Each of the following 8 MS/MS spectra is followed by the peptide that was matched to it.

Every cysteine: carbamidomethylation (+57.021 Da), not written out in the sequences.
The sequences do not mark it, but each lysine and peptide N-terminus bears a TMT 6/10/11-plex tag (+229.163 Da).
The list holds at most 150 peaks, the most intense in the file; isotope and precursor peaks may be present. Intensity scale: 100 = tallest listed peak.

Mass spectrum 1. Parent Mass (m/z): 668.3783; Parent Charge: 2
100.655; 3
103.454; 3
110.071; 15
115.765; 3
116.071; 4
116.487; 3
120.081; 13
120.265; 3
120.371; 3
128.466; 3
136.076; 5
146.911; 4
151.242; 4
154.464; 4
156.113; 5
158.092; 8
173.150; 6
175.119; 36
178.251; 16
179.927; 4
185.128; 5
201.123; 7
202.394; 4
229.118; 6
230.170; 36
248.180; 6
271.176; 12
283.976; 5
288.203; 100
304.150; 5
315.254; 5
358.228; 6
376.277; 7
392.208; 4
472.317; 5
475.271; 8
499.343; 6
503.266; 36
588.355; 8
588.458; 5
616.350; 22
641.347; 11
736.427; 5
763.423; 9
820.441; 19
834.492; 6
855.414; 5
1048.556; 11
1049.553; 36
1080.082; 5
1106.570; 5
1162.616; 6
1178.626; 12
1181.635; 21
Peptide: SGEIFGIDLR (99%)
PTMs: only the fixed ones
Bond coverage: 6 of 9
Fragment matches:
120.081: imm F
158.092: y1-17
175.119: y1
201.123: int. ID-28
229.118: int. ID
230.170: intact tag
271.176: y2-17
288.203: y2
475.271: a3
503.266: b3
588.355: a4
616.350: b4
763.423: b5
820.441: b6
1048.556: b8

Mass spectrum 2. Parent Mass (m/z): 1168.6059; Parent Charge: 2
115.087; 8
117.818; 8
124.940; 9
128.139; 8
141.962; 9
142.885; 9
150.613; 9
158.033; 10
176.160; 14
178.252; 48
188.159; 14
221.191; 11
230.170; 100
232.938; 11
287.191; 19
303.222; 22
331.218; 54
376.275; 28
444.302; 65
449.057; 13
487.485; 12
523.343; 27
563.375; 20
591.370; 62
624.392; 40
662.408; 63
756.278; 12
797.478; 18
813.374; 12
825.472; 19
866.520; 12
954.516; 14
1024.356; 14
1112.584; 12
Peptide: TLFAYEGTNEDELTFK (99%)
PTMs: only the fixed ones
Bond coverage: 11 of 15
Fragment matches:
128.139: reporter
230.170: intact tag
303.222: a1
331.218: b1
376.275: y1
444.302: b2
523.343: y2
563.375: a3
591.370: b3
624.392: y3
662.408: b4
797.478: a5
825.472: b5
866.520: y5
954.516: b6
1112.584: b8

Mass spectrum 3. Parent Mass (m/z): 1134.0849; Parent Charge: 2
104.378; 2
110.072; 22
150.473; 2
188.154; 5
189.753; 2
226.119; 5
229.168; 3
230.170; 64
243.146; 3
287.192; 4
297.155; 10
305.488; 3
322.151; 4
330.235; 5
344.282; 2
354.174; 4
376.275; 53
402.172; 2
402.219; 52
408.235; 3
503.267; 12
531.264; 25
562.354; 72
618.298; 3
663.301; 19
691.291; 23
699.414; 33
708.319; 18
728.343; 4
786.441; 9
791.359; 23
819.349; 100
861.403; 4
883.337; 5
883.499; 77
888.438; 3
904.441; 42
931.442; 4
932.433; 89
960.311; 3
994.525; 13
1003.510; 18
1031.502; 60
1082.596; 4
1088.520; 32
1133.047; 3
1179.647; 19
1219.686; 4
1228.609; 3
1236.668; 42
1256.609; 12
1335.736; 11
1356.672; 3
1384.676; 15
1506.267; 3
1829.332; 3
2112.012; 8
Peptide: GDECQLVGPAQPSHWK (99%)
PTMs: only the fixed ones
Bond coverage: 15 of 15
Fragment matches:
110.072: imm H
226.119: int. QP
230.170: intact tag
287.192: b1
297.155: int. PAQ
322.151: int. PSH
354.174: int. GPAQ
376.275: y1
402.219: b2
503.267: a3
531.264: b3
562.354: y2
618.298: int. PAQPSH
663.301: a4
691.291: b4
699.414: y3
786.441: y4
791.359: a5
819.349: b5
883.499: y5
904.441: a6
932.433: b6
994.525: y6-17
1003.510: a7
1031.502: b7
1082.596: y7
1088.520: b8
1179.647: y8
1236.668: y9
1256.609: b10
1335.736: y10
1356.672: a11
1384.676: b11

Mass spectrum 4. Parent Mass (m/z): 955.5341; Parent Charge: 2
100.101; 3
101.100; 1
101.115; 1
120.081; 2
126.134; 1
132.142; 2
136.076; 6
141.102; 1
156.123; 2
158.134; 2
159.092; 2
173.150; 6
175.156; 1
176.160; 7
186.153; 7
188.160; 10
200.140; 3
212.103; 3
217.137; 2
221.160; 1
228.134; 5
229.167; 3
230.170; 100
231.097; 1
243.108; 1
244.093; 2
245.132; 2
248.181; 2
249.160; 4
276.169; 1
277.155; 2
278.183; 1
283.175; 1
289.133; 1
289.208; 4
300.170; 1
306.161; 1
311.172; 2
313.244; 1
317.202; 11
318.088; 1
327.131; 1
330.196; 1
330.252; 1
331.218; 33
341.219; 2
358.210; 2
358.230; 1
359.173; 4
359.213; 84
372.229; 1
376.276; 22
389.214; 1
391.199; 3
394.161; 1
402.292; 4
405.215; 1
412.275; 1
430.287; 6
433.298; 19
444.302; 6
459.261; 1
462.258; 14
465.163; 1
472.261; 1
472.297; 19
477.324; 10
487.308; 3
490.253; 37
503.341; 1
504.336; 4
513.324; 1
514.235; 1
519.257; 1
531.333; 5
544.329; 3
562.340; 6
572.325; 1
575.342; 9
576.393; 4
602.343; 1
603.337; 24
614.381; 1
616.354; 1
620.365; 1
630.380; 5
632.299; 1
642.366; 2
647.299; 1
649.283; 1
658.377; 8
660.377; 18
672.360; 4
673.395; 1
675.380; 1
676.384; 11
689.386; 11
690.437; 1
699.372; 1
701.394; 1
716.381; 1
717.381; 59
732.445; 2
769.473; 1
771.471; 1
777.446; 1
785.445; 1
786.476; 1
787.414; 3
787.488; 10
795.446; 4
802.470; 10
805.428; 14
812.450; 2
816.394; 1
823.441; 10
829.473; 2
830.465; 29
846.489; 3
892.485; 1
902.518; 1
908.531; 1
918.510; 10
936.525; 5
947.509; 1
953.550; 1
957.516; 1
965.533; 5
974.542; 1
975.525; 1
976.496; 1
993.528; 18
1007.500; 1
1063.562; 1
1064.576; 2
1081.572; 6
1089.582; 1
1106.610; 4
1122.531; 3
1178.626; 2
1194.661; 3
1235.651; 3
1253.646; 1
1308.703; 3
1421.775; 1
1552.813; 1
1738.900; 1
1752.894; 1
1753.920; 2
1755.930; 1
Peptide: SLTEYLQNVEQK (99%)
PTMs: only the fixed ones
Bond coverage: 10 of 11
Fragment matches:
126.134: reporter
136.076: imm Y
230.170: intact tag
289.208: a1
317.202: b1
376.276: y1
402.292: a2
412.275: b2-18
430.287: b2
487.308: y2-17
503.341: a3
504.336: y2
513.324: b3-18
531.333: b3
616.354: y3-17
642.366: b4-18
660.377: b4
732.445: y4
795.446: a5
805.428: b5-18
823.441: b5
846.489: y5
908.531: a6
918.510: b6-18
936.525: b6
957.516: y6-17
974.542: y6
1064.576: b7
1178.626: b8

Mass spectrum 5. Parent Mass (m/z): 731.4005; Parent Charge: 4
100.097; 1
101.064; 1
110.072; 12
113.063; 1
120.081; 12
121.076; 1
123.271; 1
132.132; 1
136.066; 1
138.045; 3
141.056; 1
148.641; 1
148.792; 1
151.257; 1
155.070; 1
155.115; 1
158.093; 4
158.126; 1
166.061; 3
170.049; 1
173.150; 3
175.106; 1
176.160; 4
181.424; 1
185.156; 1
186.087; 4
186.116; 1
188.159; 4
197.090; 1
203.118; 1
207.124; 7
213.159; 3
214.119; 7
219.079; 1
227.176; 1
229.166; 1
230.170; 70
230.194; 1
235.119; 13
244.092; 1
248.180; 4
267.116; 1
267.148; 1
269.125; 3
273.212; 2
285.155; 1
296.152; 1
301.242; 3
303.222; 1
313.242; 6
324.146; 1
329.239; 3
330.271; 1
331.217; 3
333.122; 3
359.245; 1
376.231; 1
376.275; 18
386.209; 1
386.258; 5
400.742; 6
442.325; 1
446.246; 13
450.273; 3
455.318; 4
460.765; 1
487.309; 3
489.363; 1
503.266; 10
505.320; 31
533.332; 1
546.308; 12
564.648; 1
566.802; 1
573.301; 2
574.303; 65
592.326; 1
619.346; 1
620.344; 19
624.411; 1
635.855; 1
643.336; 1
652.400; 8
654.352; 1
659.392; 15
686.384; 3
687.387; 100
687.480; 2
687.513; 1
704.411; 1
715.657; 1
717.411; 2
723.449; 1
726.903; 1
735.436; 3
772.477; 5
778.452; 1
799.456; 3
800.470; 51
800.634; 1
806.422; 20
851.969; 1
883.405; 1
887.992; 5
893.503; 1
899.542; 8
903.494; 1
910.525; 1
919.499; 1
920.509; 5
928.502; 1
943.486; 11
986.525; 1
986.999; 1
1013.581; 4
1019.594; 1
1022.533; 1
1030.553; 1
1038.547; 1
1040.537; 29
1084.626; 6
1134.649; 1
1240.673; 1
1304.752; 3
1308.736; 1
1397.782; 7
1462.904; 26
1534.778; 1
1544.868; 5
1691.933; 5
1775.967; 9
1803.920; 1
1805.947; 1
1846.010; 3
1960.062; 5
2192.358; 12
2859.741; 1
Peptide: TDGALLVNAM[Oxidation]FFKPHWDEK (99%)
PTMs: oxidation on M10
Bond coverage: 18 of 18
Fragment matches:
110.072: imm H
120.081: imm F
158.093: int. NA-28
186.087: int. NA
207.124: int. PH-28
213.159: int. LV
214.119: int. VN
219.079: int. AM[Oxidation]
227.176: int. LL
230.170: intact tag
235.119: int. PH
244.092: int. DGA
285.155: int. VNA
296.152: int. HW-28
303.222: a1
324.146: int. HW
331.217: b1
333.122: int. NAM[Oxidation]
359.245: y1-17
376.275: y1
446.246: b2
455.318: int. KP
487.309: y2-18
503.266: b3
505.320: y2
546.308: a4
564.648: y9^3
574.303: b4
620.344: y3
652.400: int. FFK
659.392: a5
687.387: b5
726.903: precursor-18^4
772.477: a6
778.452: int. KPHW
800.470: b6
806.422: y4
899.542: b7
943.486: y5
1013.581: b8
1022.533: y6-18
1040.537: y6
1084.626: b9
1397.782: y7
1544.868: y8
1691.933: y9
1846.010: y11-64

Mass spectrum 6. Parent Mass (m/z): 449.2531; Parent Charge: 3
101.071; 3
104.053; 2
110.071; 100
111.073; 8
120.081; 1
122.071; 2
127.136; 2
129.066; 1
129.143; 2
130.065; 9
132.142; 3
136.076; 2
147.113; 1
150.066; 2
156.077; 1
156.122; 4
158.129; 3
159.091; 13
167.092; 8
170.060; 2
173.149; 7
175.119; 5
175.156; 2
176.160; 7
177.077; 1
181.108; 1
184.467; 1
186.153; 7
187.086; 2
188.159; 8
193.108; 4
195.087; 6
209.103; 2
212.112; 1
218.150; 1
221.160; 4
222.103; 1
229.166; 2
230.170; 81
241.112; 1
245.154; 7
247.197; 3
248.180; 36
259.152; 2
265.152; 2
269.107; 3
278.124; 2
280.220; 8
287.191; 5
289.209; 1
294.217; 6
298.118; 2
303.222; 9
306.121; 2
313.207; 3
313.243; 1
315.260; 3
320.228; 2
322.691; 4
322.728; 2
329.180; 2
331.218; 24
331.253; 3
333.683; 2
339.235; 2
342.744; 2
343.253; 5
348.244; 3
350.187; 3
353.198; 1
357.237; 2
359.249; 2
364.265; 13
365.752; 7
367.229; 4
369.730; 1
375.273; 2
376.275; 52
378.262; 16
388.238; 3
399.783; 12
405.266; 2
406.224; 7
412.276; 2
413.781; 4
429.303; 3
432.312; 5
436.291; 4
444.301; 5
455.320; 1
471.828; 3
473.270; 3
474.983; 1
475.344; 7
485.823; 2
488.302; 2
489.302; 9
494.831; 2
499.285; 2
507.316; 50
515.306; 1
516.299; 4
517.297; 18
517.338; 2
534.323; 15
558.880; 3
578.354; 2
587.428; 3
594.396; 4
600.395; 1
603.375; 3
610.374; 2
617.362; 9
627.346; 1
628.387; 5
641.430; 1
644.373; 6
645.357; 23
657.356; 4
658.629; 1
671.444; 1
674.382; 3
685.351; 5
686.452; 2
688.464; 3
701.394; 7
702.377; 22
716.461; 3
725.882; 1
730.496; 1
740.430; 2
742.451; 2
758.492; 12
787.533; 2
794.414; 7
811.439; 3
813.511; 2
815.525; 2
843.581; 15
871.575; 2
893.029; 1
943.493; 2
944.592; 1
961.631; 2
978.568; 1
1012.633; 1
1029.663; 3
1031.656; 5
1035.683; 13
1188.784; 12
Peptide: TWQGHMK (99%)
PTMs: only the fixed ones
Bond coverage: 6 of 6
Fragment matches:
101.071: imm Q
104.053: imm M
110.071: imm H
111.073: imm H M+1
127.136: reporter
129.143: reporter
159.091: imm W
167.092: int. GH-28
195.087: int. GH
230.170: intact tag
241.112: int. HM-28
269.107: int. HM
303.222: a1
322.691: y3^2
331.218: b1
359.249: y1-17
376.275: y1
489.302: a2
499.285: b2-18
507.316: y2
517.297: b2
617.362: a3
627.346: b3-18
644.373: y3
645.357: b3
674.382: a4
685.351: b4-17
701.394: y4
702.377: b4

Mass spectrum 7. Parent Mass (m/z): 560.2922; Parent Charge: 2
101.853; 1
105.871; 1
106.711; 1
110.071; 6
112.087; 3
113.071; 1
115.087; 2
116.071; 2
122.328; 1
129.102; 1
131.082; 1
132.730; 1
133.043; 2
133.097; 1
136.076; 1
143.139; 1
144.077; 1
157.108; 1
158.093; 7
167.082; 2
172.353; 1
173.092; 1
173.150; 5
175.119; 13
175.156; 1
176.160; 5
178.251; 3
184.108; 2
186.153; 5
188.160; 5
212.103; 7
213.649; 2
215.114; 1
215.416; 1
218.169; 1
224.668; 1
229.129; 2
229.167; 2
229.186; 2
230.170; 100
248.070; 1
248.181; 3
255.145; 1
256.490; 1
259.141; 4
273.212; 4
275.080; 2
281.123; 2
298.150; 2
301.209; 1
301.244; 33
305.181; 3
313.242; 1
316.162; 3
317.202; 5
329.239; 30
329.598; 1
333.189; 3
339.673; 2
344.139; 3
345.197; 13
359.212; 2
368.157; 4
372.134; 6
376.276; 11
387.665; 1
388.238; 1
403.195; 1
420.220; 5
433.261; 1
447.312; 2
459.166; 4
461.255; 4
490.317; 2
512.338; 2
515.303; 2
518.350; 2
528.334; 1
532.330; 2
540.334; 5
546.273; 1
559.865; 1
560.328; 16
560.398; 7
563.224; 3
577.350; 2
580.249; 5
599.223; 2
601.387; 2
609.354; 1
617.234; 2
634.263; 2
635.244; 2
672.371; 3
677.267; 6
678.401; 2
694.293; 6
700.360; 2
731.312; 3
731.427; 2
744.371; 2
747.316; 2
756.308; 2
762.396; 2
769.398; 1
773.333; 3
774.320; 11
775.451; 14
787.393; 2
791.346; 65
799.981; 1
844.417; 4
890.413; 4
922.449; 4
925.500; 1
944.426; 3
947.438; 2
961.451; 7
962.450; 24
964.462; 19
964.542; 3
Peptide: VPNCSGTR (99%)
PTMs: only the fixed ones
Bond coverage: 7 of 7
Fragment matches:
112.087: imm R-17
133.043: imm C(cam)
157.108: y1-18
158.093: y1-17
175.119: y1
230.170: intact tag
259.141: y2-17
301.244: a1
316.162: y3-17
329.239: b1
333.189: y3
372.134: int. PNC
387.665: y7-17^2
403.195: y4-17
420.220: y4
459.166: int. PNCS
512.338: a3
540.334: b3
563.224: y5-17
580.249: y5
617.234: int. PNCSGT
672.371: a4
677.267: y6-17
694.293: y6
700.360: b4
773.333: y7-18
774.320: y7-17
787.393: b5
791.346: y7
844.417: b6

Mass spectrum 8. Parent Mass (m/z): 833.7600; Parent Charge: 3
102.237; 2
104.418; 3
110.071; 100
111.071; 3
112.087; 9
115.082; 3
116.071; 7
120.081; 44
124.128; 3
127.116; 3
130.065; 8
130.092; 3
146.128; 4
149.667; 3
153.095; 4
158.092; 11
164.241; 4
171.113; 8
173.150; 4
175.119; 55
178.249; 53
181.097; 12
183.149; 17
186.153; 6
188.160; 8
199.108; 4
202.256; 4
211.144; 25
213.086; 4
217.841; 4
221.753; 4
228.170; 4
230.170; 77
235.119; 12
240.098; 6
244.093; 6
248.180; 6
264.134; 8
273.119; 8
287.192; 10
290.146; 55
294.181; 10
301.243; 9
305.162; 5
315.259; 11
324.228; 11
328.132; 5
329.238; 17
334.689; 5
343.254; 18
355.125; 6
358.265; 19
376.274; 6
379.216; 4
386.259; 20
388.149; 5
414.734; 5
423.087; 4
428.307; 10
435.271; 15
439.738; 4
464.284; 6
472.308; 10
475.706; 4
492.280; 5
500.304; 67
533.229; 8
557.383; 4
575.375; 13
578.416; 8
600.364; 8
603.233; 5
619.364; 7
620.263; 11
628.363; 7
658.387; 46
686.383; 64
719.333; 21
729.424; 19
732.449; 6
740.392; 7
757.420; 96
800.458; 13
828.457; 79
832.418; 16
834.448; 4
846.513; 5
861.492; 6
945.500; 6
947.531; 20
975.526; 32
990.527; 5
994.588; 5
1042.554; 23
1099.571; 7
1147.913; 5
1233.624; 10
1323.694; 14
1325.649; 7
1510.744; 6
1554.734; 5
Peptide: GVNWAAFHPTM[Oxidation]PLIVSGADDR (99%)
PTMs: oxidation on M11
Bond coverage: 14 of 20
Fragment matches:
110.071: imm H
112.087: imm R-17
120.081: imm F
158.092: y1-17
171.113: int. PT-28
175.119: y1
181.097: int. PT-18
183.149: int. PL-28
199.108: int. PT
211.144: int. PL
230.170: intact tag
235.119: int. HP
244.093: int. GAD
273.119: y2-17
287.192: b1
290.146: y2
324.228: int. PLI
358.265: a2
386.259: b2
388.149: y3-17
472.308: a3
500.304: b3
533.229: y5
603.233: y6-17
620.263: y6
658.387: a4
686.383: b4
719.333: y7
729.424: a5
740.392: b5-17
757.420: b5
800.458: a6
828.457: b6
945.500: y9
947.531: a7
975.526: b7
1042.554: y10
1323.694: y13-64

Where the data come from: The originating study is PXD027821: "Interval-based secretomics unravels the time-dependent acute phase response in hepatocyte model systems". The sample derives from Homo sapiens. Digestion of the proteins employed trypsin. The spectra were recorded on Q Exactive.